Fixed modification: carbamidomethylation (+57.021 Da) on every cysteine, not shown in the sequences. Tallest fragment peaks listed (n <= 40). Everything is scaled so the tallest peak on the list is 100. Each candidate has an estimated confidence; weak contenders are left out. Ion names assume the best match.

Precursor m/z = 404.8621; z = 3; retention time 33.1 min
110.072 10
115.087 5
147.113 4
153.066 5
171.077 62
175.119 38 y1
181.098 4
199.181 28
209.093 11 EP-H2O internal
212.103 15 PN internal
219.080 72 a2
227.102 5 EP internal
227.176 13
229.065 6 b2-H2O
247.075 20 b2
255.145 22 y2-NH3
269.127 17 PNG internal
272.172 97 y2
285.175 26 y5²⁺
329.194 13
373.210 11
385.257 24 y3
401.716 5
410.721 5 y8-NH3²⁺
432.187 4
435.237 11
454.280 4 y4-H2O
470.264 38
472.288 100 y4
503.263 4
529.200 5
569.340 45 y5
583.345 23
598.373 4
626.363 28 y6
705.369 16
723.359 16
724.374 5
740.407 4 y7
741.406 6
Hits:
#1 DMEPNGPSLPR - 0.99
Modified residues: none
Formula: C50H81N15O18S
Precursor error: +3.3 ppm
Intensity explained: 65%
Taxon: Homo sapiens
Observed mass: 1211.564 Da
Stretches of unproven order: D1-M2, E3-P4

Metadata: Sample: Homo sapiens. Digestion protease: trypsin. MS/MS fragmentation: HCD.